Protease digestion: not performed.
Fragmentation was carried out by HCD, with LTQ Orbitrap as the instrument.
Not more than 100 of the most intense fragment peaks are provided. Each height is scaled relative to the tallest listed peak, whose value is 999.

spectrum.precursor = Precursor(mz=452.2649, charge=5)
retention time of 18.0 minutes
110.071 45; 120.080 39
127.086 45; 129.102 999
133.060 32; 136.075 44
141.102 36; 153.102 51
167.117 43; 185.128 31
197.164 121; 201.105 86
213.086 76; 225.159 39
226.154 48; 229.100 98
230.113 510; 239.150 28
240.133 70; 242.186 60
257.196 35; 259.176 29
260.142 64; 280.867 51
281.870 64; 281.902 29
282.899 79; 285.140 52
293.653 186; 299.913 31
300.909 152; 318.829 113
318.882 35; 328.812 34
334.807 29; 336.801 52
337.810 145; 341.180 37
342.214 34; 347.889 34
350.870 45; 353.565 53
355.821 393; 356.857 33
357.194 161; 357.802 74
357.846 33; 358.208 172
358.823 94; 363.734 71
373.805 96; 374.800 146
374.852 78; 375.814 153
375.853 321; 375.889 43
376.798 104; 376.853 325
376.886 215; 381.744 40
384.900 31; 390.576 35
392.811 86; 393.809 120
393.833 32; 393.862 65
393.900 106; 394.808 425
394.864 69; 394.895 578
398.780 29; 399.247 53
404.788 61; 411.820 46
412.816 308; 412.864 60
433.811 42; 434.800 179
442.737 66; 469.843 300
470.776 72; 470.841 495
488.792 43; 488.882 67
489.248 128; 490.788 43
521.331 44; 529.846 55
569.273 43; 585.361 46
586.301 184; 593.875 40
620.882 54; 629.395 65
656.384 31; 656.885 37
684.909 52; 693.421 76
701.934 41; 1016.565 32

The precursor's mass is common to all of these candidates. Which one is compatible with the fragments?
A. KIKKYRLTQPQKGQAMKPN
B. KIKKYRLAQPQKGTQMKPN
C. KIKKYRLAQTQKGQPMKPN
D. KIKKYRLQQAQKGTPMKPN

(D)
Matched fragment ions of the b and y series: 5 for A, 5 for B, 7 for C and 12 for D.

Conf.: firm
Assignments: 133.060 is y1 | 230.113 is y2 | 358.208 is y3 | 489.248 is y4 | 586.301 is y5 | 293.653 is y5^2 | 242.186 is b2 | 529.846 is b8^2 | 353.565 is b8^3 | 593.875 is b9^2 | 629.395 is b10^2 | 693.421 is b11^2 | 213.086 is y2-NH3 | 341.180 is y3-NH3 | 569.273 is y5-NH3 | 285.140 is y5-NH3^2 | 225.159 is b2-NH3 | 521.331 is b8-NH3^2 | 585.361 is b9-NH3^2 | 620.882 is b10-NH3^2 | 684.909 is b11-NH3^2 | 136.075 is Y immonium